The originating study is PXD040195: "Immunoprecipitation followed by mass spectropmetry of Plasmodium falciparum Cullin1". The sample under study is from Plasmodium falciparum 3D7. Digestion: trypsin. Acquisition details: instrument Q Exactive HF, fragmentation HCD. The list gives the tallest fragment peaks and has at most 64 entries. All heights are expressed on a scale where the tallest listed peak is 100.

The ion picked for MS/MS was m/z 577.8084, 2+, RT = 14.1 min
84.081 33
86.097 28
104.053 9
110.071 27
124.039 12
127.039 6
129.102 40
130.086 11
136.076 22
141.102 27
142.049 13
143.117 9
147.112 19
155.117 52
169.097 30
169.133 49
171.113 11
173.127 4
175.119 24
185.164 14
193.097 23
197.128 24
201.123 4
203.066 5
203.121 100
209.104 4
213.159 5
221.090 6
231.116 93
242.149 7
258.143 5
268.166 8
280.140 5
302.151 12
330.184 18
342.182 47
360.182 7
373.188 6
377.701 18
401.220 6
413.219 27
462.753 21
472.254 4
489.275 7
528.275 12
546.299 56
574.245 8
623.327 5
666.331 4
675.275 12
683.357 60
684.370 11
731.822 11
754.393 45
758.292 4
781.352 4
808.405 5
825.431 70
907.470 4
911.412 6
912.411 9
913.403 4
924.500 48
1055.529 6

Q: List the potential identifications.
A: VMVAAHGNSLR
Reliability: 99%

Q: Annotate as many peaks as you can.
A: 86.097: L/I immonium | 104.053: M immonium | 110.071: H immonium | 143.117: VA-28 internal | 171.113: VA internal | 173.127: SL-28 internal | 175.119: y_1 | 201.123: SL internal | 203.121: a_2 | 209.104: AH internal | 231.116: b_2 | 242.149: VAA internal | 280.140: AAH internal | 302.151: MVA internal | 330.184: b_3 | 342.182: y_6(2+) | 373.188: MVAA internal | 377.701: y_7(2+) | 401.220: b_4 | 413.219: y_8(2+) | 462.753: y_9(2+) | 472.254: b_5 | 489.275: y_4 | 528.275: y_10(2+) | 546.299: y_5 | 683.357: y_6 | 754.393: y_7 | 808.405: y_8-17 | 825.431: y_8 | 907.470: y_9-17 | 924.500: y_9

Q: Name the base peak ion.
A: At m/z 203.121: a_2, corresponding to the first 2 residues (VM), charge 1+, minus CO.

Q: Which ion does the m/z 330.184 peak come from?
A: m/z 330.184: b_3, the first 3 residues (VMV), charge 1+.